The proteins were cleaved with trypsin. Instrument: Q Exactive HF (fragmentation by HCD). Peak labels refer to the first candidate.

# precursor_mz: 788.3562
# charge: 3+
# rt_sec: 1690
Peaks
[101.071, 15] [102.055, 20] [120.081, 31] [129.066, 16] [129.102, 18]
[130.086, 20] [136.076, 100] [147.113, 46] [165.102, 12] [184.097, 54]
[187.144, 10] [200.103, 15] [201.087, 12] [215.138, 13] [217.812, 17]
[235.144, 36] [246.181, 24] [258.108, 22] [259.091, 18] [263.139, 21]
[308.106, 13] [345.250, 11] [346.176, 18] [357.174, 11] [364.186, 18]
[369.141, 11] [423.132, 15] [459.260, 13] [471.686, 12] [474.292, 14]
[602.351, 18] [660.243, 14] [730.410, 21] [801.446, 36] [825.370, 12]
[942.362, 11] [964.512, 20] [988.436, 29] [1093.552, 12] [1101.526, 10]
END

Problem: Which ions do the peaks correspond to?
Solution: imm Y at 136.076; y1 at 147.113; y7 at 801.446; imm F at 120.081; y2 at 246.181; internal QE at 258.108; y6 at 730.410; y1-NH3 at 130.086; imm E at 102.055; y8 at 964.512; y1-H2O at 129.102; y5 at 602.351; internal EE at 259.091; internal AG at 129.066; imm Q at 101.071; b3 at 423.132; internal AQ at 200.103; y4 at 474.292; b2 at 308.106; y9 at 1093.552; b7²⁺ at 471.686; internal AE at 201.087; internal GK[Succinyl]A at 357.174; y3 at 345.250; b7 at 942.362

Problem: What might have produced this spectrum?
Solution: FC[Carbamidomethyl]DYGK[Succinyl]AAGAEEYAQQEVVK
Match probability: 0.99

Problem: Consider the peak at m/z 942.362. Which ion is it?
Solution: mz=942.362; ion=b7; description=the first 7 residues (FCDYGKA), charge 1+

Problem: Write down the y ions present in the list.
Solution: y1, y2, y3, y4, y5, y6, y7, y8 and y9.

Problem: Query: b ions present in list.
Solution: b2, b3 and b7.